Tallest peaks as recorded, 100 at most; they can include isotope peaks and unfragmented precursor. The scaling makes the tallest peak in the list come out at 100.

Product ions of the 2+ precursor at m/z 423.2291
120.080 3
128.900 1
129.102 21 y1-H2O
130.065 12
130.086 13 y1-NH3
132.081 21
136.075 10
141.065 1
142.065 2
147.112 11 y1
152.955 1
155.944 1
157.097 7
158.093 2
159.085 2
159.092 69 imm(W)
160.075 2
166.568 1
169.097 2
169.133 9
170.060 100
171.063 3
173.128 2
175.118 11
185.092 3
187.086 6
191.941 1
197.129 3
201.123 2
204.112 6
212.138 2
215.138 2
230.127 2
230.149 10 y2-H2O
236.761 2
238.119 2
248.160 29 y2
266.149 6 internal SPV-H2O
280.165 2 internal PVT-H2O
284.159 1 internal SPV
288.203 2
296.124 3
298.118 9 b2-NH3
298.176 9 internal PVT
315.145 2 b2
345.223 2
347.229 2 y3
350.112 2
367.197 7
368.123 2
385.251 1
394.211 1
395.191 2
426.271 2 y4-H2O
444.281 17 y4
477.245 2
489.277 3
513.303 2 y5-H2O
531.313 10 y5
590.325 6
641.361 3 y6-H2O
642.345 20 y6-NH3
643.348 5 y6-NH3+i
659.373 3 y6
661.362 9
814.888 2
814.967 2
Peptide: WQSPVTK (firm)
Elemental formula: C39H60N10O11
Error: -0.8 ppm
Share of listed intensity explained: 48%
Bond coverage: 6 of 6
Observed mass: 844.444 Da
Order taken from the database: none

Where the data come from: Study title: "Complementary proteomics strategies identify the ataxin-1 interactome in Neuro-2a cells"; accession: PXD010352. The sample analysed here came from Mus musculus. Sample conditions: strain: Neuro-2a; material: cell lysate pulldown; genotype: GFP-ataxin-1[85Q] expression; treatment: arsenite; dose: 300 uM; time: 1 h arsenite after 24 h transfection; extract: GFP-trap pulldown. Protease: trypsin. Which instrument? Q Exactive.